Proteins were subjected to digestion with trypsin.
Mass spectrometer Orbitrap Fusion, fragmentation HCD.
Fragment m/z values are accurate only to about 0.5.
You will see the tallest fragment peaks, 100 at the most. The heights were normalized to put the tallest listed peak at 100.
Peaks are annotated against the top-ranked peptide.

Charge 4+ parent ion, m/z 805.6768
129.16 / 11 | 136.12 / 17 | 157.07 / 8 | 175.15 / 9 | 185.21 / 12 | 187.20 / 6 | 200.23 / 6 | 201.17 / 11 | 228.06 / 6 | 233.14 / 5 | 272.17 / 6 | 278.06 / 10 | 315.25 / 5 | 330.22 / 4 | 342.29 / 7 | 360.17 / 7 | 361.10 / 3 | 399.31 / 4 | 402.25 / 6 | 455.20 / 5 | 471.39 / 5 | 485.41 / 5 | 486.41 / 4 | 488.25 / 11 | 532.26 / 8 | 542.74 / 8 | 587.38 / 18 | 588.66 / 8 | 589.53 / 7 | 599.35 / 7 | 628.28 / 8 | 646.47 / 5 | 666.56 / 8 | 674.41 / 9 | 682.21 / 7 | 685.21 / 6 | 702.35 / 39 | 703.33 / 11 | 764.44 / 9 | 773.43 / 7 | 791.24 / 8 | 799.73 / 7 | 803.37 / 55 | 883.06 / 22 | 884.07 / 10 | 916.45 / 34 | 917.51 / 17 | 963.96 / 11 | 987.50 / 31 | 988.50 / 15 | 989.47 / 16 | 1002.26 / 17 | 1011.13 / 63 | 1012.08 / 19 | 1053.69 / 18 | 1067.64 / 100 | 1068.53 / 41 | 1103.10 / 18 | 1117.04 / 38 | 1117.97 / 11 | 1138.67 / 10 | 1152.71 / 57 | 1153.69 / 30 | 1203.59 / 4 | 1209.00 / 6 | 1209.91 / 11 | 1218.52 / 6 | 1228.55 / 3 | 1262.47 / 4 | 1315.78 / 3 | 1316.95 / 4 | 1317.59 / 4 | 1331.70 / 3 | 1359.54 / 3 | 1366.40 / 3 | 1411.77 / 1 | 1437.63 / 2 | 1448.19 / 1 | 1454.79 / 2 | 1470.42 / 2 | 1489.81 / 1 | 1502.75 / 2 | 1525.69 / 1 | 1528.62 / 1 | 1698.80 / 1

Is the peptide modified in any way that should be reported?
No, there is none to report.

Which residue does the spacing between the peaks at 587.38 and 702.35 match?
They sit 114.97 apart, and that matches aspartate (D) (residue mass 115.03).

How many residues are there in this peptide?
Residues: 28.

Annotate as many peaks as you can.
{"136.12": "immonium Y", "157.07": "y1-H2O", "175.15": "y1", "201.17": "b2", "228.06": "y2-H2O", "360.17": "y3", "402.25": "y7++", "488.25": "y4", "587.38": "y5", "674.41": "b17+++", "685.21": "y6-NH3", "702.35": "y6", "703.33": "y6 13C", "803.37": "y7", "916.45": "y8", "917.51": "y8 13C", "987.50": "y9", "988.50": "y9 13C", "989.47": "b8", "1011.13": "b17++", "1067.64": "b18++", "1117.04": "b19++", "1152.71": "b20++", "1209.00": "b21++", "1218.52": "b10"}

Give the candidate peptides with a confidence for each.
EAIYRQLDQTTQRFNVGLVAITDVQNAR 0.99